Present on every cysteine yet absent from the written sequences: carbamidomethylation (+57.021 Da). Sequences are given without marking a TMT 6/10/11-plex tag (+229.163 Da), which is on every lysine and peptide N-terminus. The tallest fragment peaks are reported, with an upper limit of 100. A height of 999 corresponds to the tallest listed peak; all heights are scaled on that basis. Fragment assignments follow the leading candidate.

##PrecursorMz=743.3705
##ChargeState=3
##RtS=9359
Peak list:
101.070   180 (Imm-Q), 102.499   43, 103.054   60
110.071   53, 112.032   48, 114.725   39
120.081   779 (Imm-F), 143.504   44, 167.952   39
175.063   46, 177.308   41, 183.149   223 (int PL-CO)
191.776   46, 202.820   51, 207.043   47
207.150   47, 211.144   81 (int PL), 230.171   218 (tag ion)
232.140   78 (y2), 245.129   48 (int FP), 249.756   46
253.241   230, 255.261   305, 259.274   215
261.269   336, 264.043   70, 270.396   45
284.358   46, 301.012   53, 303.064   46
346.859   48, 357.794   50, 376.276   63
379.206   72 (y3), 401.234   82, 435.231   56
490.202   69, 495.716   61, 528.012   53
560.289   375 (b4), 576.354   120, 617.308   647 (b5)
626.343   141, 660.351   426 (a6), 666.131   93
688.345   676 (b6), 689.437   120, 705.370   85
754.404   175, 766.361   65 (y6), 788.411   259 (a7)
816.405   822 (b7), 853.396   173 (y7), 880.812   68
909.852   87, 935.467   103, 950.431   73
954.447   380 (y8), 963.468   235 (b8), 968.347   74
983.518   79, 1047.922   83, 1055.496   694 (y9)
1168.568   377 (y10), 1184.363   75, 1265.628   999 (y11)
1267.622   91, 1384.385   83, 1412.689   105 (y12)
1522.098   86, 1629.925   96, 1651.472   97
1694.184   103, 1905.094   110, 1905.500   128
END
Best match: SGADGAQFPLTTSNCLFGR (prob. 99%)
Elemental formula: C93[13C]4H151N26[15N]O31S; Monoisotopic mass: 2227.0895 Da; Error: +0.1 ppm; Explained intensity: 63%; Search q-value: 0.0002; Observed mass: 2227.090 Da; Stretches of unproven order: S1-D4, N14-L16, G18-R19
Probably mixed in: GNPQQVQQAVQMIAEK (3+, m/z 743.08): 376.276 (y1); 401.234 (b2); 576.354 (y3); 626.343 (b4); 689.437 (y4); 754.404 (b5)

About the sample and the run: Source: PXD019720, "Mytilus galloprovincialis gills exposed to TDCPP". The sample under study is from Mytilus galloprovincialis. Sample details: run type: fraction series; material: gills; mixed conditions: control, solvent control (acetone) and TDCPP 10 µg/L at 7 and 28 days; extract: high pH reversed-phase peptide fraction; fraction: fraction 6. Protein digestion was performed with trypsin. The mass spectrometer was LTQ Orbitrap Elite.